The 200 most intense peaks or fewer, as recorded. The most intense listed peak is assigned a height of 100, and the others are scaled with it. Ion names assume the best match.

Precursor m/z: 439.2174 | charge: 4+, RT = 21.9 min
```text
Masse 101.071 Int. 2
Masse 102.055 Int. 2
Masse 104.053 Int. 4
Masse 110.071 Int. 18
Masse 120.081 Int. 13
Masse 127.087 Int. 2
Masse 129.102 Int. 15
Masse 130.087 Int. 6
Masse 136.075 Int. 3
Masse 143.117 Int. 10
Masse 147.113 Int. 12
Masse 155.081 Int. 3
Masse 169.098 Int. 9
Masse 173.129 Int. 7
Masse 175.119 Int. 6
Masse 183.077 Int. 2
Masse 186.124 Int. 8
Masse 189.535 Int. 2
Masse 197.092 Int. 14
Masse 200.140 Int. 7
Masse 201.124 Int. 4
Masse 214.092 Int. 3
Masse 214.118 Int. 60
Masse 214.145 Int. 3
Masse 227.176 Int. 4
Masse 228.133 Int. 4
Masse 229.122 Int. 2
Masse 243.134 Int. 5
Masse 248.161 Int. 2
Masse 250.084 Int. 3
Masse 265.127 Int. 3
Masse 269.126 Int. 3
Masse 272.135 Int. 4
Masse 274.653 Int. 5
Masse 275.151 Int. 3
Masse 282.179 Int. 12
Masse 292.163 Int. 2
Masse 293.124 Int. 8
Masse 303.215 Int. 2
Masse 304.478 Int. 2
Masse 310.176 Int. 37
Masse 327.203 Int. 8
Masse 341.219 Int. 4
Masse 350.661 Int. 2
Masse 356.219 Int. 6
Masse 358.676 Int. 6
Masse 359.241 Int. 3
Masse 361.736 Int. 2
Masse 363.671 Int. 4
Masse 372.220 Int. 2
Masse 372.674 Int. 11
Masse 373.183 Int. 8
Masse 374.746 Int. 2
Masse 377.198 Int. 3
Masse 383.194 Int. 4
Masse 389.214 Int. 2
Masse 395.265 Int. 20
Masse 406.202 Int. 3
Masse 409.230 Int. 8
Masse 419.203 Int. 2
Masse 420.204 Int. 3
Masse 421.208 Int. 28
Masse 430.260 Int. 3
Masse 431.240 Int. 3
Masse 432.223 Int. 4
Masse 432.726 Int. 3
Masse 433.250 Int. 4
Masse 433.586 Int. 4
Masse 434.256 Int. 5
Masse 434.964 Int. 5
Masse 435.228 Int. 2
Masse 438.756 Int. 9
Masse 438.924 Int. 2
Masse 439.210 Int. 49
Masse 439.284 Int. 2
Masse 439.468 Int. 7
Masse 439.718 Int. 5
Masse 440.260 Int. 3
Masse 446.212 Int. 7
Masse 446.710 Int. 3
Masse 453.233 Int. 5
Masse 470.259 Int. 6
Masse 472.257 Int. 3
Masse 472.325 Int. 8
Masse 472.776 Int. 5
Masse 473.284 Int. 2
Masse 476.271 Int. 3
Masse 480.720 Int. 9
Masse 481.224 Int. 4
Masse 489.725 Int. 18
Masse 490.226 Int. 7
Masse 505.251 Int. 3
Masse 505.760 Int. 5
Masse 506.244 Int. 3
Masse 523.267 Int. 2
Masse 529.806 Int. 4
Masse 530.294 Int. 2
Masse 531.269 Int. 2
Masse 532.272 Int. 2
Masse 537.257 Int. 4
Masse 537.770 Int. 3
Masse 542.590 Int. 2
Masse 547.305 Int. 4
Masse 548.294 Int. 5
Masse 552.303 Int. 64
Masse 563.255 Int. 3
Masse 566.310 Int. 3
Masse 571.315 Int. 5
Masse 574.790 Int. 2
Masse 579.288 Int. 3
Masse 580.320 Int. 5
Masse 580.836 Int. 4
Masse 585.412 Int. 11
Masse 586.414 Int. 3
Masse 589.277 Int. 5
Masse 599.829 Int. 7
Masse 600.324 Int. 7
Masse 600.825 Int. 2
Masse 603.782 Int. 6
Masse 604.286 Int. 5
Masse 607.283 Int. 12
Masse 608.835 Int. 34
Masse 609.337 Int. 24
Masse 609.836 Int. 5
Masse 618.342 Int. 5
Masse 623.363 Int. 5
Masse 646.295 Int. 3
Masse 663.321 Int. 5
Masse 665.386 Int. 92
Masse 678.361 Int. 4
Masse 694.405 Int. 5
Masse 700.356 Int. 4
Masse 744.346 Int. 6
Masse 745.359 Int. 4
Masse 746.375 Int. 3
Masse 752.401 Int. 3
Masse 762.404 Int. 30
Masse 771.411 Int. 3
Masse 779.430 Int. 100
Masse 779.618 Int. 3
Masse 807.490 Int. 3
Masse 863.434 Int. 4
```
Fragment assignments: 147.113 y1, 303.215 y2, 434.256 y3, 548.294 y4, 274.653 y4^2, 663.321 y5, 863.434 y7, 432.223 y7^2, 505.760 y8^2, 383.194 y9^3, 272.135 b2, 419.203 b3, 506.244 b4, 607.283 b5, 744.346 b6, 372.674 b6^2, 446.212 b7^2, 489.725 b8^2, 603.782 b10^2, 129.102 y1-H2O, 130.087 y1-NH3, 531.269 y4-NH3, 646.295 y5-NH3, 589.277 b5-H2O, 363.671 b6-H2O^2, 480.720 b8-H2O^2, 537.257 b9-H2O^2, 579.288 a5, 434.964 precursor-NH3^4, 104.053 M immonium, 110.071 H immonium, 120.081 F immonium, 432.726 y7^2+i, 446.710 b7^2+i, 481.224 b8-H2O^2+i, 490.226 b8^2+i, 604.286 b10^2+i
Top hit: RDFSTHFSLDNMRK
Chance of being right: 0.99
Theoretical neutral mass: 1752.8366 Da
Bonds covered: 12 of 13
Source protein: 6-phosphogluconate dehydrogenase NAD-binding (Amuc_1944, B2UNP1)
Protein's organism: Akkermansia muciniphila
Measured neutral mass: 1752.840 Da
Order taken from the database: R1-D2
Apparently also in the isolation window: VNIIEYK, charge 2, m/z 439.75; its peaks: 214.118 b2, 310.176 y2, 327.203 b3, 552.303 y4, 665.386 y5, 779.430 y6

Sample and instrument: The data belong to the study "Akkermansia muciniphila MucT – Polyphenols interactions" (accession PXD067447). Sample: Akkermansia muciniphila ATCC BAA-835. Cell pellets lysed by sonication in Tris buffer, proteins reduced, alkylated and trypsin digested; peptides analysed by nanoLC-MS/MS on an nLC1000 with an Orbitrap Exploris 480. Recorded for this sample: strain: MucT (ATCC BAA-835); material: cells; medium: basal medium; treatment: vehicle control; time: 12 h. enzyme=trypsin. Run on Orbitrap Exploris 480, fragmented with HCD.